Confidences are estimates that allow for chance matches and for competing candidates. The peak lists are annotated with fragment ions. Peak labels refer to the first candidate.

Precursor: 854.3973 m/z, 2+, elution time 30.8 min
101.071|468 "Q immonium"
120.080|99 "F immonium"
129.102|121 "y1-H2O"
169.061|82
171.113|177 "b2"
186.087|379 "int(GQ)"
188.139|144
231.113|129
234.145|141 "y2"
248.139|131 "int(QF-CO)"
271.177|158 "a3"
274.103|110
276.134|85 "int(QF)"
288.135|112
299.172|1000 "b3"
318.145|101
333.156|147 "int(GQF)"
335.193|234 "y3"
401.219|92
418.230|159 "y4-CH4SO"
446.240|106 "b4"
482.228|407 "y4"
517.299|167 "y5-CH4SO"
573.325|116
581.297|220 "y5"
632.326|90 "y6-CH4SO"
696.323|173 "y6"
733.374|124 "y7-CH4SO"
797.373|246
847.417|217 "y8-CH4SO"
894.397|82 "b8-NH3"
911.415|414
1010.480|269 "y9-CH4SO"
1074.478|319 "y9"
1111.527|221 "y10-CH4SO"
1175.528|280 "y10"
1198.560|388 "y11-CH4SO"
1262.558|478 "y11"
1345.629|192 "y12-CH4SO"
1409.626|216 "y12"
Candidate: IGQFSTYNTDVM[Oxidation]TSK, secure
Modified residues: oxidation on M12; Precursor error: -1.2 ppm; Stretches of unproven order: I1-G2, Y7-T9, S14-K15

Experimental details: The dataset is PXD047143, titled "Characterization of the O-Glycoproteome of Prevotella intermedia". Biological source: Prevotella intermedia ATCC 25611 = DSM 20706. The sample: strain: ATCC 25611. The peptides come from proteins digested with trypsin. Instrument of acquisition: Orbitrap Fusion Lumos.